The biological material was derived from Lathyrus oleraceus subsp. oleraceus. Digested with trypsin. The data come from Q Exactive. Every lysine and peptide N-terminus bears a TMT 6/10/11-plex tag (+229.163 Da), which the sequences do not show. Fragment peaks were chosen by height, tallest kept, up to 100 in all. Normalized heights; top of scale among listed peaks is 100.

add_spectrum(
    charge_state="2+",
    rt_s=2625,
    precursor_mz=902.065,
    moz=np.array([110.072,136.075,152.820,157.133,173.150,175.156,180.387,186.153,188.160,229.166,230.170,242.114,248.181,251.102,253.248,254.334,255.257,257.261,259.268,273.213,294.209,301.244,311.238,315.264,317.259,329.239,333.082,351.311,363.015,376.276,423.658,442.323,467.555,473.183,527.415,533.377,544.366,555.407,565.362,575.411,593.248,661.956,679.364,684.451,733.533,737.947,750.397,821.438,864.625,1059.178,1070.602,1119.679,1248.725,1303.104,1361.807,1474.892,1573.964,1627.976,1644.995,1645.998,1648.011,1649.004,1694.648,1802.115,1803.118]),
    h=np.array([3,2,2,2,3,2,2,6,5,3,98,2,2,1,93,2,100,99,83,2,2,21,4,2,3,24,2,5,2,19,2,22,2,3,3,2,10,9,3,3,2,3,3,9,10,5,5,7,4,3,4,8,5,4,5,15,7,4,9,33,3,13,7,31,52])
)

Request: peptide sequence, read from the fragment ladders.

Given a precursor m/z of 902.065 and a charge of 2+, the neutral mass equals 1802.115 Da.

We read the y series from the C-terminus, starting from water plus a proton (19.018):
y1 376.276: +357.258 = K(+229.16)
y2 733.533: +357.257 = K(+229.16)
y ion 1119.679: +386.146 = a gap that this step does not resolve
y ion 1248.725: +129.046 = E
y ion 1361.807: +113.082 = L/I
y ion 1474.892: +113.085 = L/I
What remains between the final y ion and the whole peptide (MH+)? 328.23 = V with the terminal +229.16

b series read N-terminus first; origin at a proton (1.007):
b1 329.239: +328.232 = V with the terminal +229.16
b2 442.323: +113.084 = L/I
b3 555.407: +113.084 = L/I
b4 684.451: +129.044 = E
b ion 1070.602: +386.151 = a gap that this step does not resolve
Step from the last b ion to MH+ less water: 714.51 = a mass that would fit K(+229.16) + K(+229.16)

From these steps alone: VLLE[386.151]KK. L is written for L/I.

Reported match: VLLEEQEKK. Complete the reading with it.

EQE weighs 386.144, for the gap of 386.151.
Total: 1802.112 Da calculated, 1802.115 Da from the precursor.

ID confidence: confident, 99%
Fragment annotation:
mz,ion
230.170,tag ion
1803.118,p+
329.239,b1+
442.323,b2+
301.244,a1+
376.276,y1+
1474.892,y8+
733.533,y2+
555.407,b3+
684.451,b4+
1119.679,y5+
737.947,y8++
1361.807,y7+
1248.725,y6+
1070.602,b7+
527.415,a3+